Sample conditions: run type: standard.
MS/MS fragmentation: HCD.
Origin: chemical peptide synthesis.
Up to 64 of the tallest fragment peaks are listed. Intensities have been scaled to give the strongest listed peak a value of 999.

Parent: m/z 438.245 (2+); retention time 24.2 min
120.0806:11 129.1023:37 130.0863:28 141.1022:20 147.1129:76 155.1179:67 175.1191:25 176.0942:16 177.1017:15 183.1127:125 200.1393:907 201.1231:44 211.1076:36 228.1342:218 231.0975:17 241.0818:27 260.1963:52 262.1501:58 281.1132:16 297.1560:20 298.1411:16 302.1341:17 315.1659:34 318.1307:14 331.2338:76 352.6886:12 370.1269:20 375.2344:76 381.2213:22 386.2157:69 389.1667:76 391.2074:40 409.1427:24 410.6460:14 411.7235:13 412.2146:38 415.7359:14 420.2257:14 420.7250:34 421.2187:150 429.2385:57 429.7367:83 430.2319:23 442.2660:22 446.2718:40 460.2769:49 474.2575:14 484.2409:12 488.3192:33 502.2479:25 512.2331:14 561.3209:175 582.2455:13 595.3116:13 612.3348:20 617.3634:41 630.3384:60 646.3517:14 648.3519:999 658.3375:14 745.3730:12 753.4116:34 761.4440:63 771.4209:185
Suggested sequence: NLSTEALK 99%
Theoretical neutral mass: 874.4760 Da | Explained intensity: 72% | Residues the ladder does not order: none
Peak labels:
y1: 147.1129
y2: 260.1963
y3: 331.2338
y4: 460.2769
y5: 561.3209
y6: 648.3519
y7: 761.4440
y7²⁺: 381.2213
b2: 228.1342
b3: 315.1659
y1-H2O: 129.1023
y1-NH3: 130.0863
y4-H2O: 442.2660
y6-H2O: 630.3384
b2-NH3: 211.1076
b3-H2O: 297.1560
b3-NH3: 298.1411
a2: 200.1393
precursor-H2O²⁺: 429.2385
precursor-NH3²⁺: 429.7367
internal-LS-H2O: 183.1127
internal-LS: 201.1231
internal-TE: 231.0975
internal-TEA: 302.1341
internal-STE: 318.1307
internal-STEA: 389.1667